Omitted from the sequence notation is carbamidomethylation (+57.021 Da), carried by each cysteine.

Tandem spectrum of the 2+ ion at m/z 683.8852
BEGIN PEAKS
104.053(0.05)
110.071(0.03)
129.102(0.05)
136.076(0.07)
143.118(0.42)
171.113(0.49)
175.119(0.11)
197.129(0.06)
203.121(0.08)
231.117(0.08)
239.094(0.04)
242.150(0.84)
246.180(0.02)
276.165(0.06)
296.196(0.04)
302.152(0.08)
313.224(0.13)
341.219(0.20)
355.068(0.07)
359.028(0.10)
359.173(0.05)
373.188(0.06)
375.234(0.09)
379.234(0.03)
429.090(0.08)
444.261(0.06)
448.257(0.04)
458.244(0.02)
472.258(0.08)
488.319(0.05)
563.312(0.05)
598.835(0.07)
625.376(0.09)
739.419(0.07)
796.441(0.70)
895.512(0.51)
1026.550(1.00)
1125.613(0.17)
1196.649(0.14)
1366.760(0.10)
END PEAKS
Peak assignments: y9 at 1026.55; b3 at 242.15; y7 at 796.44; y8 at 895.51; b2 at 171.11; a2 at 143.12; b4 at 341.22; y10 at 1125.61; y11 at 1196.65; a4 at 313.22; y1 at 175.12; precursor at 1366.76; y5 at 625.38; y3 at 375.23; internal-AVM at 302.15; b5 at 472.26; internal-VM-CO at 203.12; internal-VM at 231.12; y6 at 739.42; y11++ at 598.84; a5 at 444.26; y2 at 276.17; y4 at 488.32; imm(M) at 104.05; y10++ at 563.31; y8++ at 448.26; imm(H) at 110.07
Leading candidate: GIAVMVGNHIVTR
Reliability: very strong
Other candidates: -
Mods: none
Chemical formula: C59H103N19O16S
Calculated monoisotopic mass: 1365.7551 Da
Precursor mass error: +0.6 ppm
Share of listed intensity explained: 89%
Bond coverage: 11 of 12
Taxon: Nitrososphaera viennensis
Measured neutral mass: 1365.756 Da

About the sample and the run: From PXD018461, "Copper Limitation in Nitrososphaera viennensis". Taxon: Nitrososphaera viennensis EN76. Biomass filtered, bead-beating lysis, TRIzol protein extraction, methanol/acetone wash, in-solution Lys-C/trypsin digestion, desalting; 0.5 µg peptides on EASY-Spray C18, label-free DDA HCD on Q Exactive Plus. Sample conditions: strain: EN76; material: cells; treatment: copper limitation (TETA chelator); time: 13 days; extract: TRIzol protein extract. Peptides were produced with trypsin as the protease. The measurements were made on Q Exactive Plus. The software merged each recognised isotope cluster into one peak at charge 1.